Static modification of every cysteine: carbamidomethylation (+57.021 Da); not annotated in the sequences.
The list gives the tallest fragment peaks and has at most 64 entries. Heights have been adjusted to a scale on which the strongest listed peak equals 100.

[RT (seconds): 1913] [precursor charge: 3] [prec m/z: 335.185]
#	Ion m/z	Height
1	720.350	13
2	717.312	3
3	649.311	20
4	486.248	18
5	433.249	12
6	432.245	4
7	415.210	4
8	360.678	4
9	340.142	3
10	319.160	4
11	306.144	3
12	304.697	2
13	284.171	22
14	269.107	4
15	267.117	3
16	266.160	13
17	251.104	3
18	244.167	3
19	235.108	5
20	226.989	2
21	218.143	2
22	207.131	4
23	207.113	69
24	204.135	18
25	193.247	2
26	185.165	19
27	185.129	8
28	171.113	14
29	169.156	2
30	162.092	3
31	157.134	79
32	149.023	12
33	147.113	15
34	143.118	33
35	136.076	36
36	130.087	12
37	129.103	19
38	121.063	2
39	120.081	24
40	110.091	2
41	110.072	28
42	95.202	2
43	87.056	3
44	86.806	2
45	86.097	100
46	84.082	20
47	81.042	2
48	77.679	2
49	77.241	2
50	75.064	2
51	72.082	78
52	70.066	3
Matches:
* ALVAYAMHK [0.99]
Molecular formula: C46H74N12O11S
Share of listed intensity explained: 81%
Backbone bonds with an ion: 7 of 8
Protein match: Large ribosomal subunit protein uL3 (rplC, P56031)
Assigned peaks: Imm-V (72.082) | Imm-K-NH3 (84.082) | Imm-L/I (86.097) | Imm-H (110.072) | y1-H2O (129.103) | y1-NH3 (130.087) | Imm-Y (136.076) | internal VA-CO (143.118) | y1 (147.113) | a2 (157.134) | internal VA (171.113) | b2 (185.129) | internal AY-CO (207.113) | internal AY (235.108) | y2-H2O (266.160) | internal MH (269.107) | y2 (284.171) | internal AYA (306.144) | internal AMH (340.142) | y6²⁺ (360.678) | y3 (415.210) | y4 (486.248) | y5 (649.311) | y6 (720.350)

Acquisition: Recorded for this sample: organism: Helicobacter pylori. Digestion enzyme: trypsin.